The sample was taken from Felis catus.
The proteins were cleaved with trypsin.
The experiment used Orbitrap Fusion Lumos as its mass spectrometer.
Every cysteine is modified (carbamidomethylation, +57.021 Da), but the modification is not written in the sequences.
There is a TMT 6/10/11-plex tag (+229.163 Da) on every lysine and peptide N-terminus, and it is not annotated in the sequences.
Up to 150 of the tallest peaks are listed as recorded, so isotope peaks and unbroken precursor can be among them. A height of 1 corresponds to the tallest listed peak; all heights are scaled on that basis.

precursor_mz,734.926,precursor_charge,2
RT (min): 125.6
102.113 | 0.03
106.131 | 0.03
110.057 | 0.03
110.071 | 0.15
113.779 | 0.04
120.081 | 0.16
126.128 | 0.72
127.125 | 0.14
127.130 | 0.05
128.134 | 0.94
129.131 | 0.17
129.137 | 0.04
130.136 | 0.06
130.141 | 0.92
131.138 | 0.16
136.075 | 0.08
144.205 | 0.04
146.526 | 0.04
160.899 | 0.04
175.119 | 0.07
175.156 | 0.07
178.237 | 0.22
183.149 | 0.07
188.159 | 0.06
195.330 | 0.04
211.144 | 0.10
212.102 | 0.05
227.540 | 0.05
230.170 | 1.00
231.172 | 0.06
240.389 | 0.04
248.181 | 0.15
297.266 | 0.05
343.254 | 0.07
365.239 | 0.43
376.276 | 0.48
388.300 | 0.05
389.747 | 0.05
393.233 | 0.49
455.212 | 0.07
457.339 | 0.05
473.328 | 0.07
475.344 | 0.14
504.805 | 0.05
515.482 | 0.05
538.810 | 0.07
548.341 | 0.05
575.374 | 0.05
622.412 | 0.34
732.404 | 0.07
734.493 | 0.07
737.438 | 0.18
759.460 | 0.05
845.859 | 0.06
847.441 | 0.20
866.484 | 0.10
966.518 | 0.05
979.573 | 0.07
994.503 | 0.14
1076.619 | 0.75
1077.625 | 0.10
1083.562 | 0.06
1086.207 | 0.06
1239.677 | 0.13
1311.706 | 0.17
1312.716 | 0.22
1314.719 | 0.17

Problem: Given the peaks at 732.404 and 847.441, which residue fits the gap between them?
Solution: Difference 115.037, in line with aspartate (D) (residue mass 115.027).

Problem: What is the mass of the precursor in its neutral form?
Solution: Neutral mass: 1467.837 Da; formula: (m/z − 1.00728) × 2.

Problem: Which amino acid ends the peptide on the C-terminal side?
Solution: Lysine (K)

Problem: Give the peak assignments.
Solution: 376.276 (y1), 475.344 (y2), 622.412 (y3), 737.438 (y4), 866.484 (y5), 979.573 (y6), 1076.619 (y7), 538.810 (y7²⁺), 393.233 (b1), 732.404 (b4), 847.441 (b5), 994.503 (b6), 365.239 (a1), 575.374 (a3), 966.518 (a6), 183.149 (int. PL-CO), 211.144 (int. PL), 455.212 (int. PLED), 120.081 (F immonium), 136.075 (Y immonium), 230.170 (intact tag), 126.128 (tag reporter), 127.125 (tag reporter), 127.130 (tag reporter), 128.134 (tag reporter), 129.131 (tag reporter), 129.137 (tag reporter), 130.136 (tag reporter), 130.141 (tag reporter), 131.138 (tag reporter), 231.172 (intact tag iso1), 1077.625 (y7 iso1)

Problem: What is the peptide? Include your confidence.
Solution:
#1 YPLEDFVK [0.99]

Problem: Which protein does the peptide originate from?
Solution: 4-aminobutyrate aminotransferase, mitochondrial (ABAT, A0ABI7WPM3), residues 253 to 260.

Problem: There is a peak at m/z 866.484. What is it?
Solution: m/z 866.484 is due to y5, that is, the last 5 residues (EDFVK), charge 1+.

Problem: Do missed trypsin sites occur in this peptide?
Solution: No, none.

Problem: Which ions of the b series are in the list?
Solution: b1, b4, b5 and b6.